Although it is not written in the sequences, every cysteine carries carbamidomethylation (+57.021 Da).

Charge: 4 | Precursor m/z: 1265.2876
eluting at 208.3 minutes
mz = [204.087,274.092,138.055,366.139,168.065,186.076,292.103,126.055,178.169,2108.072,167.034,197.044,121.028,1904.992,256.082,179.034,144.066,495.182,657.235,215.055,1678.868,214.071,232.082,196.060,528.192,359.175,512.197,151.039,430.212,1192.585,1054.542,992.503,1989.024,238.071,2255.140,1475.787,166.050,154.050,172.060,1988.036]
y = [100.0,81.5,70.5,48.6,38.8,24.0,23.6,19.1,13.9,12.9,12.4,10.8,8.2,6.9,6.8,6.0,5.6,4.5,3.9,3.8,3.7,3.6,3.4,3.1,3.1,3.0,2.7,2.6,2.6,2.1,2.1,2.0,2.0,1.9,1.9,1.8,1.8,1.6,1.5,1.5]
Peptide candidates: not identified

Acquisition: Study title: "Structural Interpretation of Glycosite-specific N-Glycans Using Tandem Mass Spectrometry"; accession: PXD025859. Proteins were proteolysed with trypsin. For these measurements the instrument was Orbitrap Fusion Lumos and fragmentation was done by HCD.